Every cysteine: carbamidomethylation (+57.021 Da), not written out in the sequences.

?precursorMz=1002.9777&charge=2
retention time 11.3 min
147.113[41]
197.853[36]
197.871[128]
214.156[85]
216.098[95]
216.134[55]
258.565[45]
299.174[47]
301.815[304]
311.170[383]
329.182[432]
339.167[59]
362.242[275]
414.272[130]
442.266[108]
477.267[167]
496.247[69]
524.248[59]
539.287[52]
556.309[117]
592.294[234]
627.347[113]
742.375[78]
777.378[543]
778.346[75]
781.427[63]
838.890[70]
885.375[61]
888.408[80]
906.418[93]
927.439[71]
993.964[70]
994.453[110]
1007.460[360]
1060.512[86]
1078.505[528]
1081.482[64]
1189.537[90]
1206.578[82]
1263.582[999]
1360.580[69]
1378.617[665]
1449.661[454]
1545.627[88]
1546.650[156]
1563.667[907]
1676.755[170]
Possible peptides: {"LSQINADGQATEGQDDSKK": "99%"}
Mass error: +0.6 ppm; Matched intensity: 87%; Backbone bonds with an ion: 14 of 18; Observed mass: 2003.941 Da; Order not fixed by the main ion series: L1-Q3, G13-Q14, S17-K18
Peak identities: 147.113 -> y(1); 216.098 -> int(SQ); 216.134 -> int(SK); 299.174 -> int(INA); 311.170 -> b(3)-H2O; 329.182 -> b(3); 362.242 -> y(3); 414.272 -> a(4); 442.266 -> b(4); 477.267 -> y(4); 539.287 -> b(5)-NH3; 556.309 -> b(5); 592.294 -> y(5); 627.347 -> b(6); 742.375 -> b(7); 777.378 -> y(7); 838.890 -> y(16)^2; 888.408 -> y(8)-H2O; 906.418 -> y(8); 927.439 -> b(9); 993.964 -> parent-H2O^2; 994.453 -> parent-NH3^2; 1007.460 -> y(9); 1078.505 -> y(10); 1189.537 -> y(11)-NH3; 1206.578 -> y(11); 1263.582 -> y(12); 1360.580 -> y(13)-H2O; 1378.617 -> y(13); 1449.661 -> y(14); 1546.650 -> y(15)-NH3; 1563.667 -> y(15); 1676.755 -> y(16)

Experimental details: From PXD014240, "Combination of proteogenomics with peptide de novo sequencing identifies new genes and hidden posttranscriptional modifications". The biological material was derived from Sordaria macrospora. Sample conditions: strain: R19027 (wild type); genotype: wild type; genome: PRJNA391581; material: mycelium; time: 7 days; medium: BMM liquid medium; method: trypsin digestion, pH 8. Digestion protease: trypsin.